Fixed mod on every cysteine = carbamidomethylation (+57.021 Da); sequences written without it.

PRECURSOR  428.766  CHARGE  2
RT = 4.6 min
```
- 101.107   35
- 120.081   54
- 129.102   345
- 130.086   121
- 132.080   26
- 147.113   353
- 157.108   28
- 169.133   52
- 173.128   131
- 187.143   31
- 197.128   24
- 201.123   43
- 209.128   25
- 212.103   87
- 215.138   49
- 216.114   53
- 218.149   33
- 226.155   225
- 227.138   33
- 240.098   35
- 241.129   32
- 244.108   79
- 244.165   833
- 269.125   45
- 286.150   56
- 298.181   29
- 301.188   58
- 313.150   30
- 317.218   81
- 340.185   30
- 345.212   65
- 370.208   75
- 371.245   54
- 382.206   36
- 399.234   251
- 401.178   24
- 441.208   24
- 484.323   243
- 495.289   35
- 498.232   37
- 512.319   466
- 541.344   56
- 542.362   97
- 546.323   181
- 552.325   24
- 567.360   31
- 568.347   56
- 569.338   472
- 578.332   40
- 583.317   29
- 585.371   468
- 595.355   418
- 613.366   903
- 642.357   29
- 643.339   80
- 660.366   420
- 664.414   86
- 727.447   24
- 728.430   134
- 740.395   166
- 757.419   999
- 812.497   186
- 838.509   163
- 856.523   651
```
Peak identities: y1 at 147.11, y2 at 244.17, y3 at 345.21, b2 at 286.15, b3 at 399.23, b4 at 512.32, b5 at 613.37, y1-18 at 129.10, y1-17 at 130.09, y2-18 at 226.16, y2-17 at 227.14, b2-17 at 269.13, b3-17 at 382.21, b4-17 at 495.29, b5-18 at 595.36, b5-18^2+ at 298.18, a4 at 484.32, a5 at 585.37, prec at 856.52, imm. K at 101.11
Top hit: RELITPK
Confidence: 99%
PTMs: none; Molecular formula: C38H69N11O11; Theoretical neutral mass: 855.5178 Da; Explained intensity: 56%; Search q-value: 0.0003

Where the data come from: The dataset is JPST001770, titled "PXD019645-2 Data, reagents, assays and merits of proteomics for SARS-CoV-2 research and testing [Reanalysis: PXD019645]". The protease here was trypsin. The mass spectrometer was Orbitrap Fusion Lumos.